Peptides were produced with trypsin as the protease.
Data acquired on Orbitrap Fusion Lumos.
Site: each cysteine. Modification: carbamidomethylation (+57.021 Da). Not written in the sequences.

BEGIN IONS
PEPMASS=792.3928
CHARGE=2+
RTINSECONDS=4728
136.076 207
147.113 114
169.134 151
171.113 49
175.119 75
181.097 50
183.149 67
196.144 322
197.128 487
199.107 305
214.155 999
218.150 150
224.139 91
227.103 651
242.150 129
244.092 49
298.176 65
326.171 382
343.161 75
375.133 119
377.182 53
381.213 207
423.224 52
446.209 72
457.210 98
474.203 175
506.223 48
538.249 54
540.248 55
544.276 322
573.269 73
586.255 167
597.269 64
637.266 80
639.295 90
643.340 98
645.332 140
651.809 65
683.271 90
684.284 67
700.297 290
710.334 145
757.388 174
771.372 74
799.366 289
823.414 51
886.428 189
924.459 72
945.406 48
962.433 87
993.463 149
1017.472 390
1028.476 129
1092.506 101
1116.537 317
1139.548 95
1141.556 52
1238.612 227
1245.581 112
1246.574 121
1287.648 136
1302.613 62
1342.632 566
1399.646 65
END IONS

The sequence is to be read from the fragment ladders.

Converting the precursor at m/z 792.3928 (2+) to neutral mass gives 1582.771 Da.

y series | from C-terminus | start H2O + H+ (19.018):
y1 147.113: +128.095 = K
y2 218.150: +71.037 = A
y3 381.213: +163.063 = Y
y4 544.276: +163.063 = Y
y5 643.340: +99.064 = V
y6 757.388: +114.048 = N
y7 886.428: +129.040 = E
y8 1017.472: +131.044 = M
y9 1116.537: +99.065 = V
y10 1245.581: +129.044 = E
y11 1342.632: +97.051 = P
Remainder from the last y ion to MH+: 241.15 = a gap, perhaps L/I + Q

Together the steps give <241.15>PEVMENVYYAK, with each open stretch written as its mass.

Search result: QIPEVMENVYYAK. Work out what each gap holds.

241.15 = QI (calculated 241.143)
Whole peptide: calculated 1582.770 Da, measured 1582.771.

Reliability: almost certain, 99%
Fragment ions: y1 (147.113); y2 (218.150); y3 (381.213); y4 (544.276); y5 (643.340); y6 (757.388); y7 (886.428); y8 (1017.472); y9 (1116.537); y10 (1245.581); y11 (1342.632); b2 (242.150); b2-H2O (224.139); a2 (214.155); int. PEV (326.171); int. ENV (343.161); int. MEN (375.133); int. NVY (377.182); int. PEVM (457.210); int. VMEN (474.203); int. ENVY (506.223); int. NVYY (540.248); int. PEVME (586.255); int. PEVMEN (700.297); Imm-Y (136.076); y10 13C (1246.574)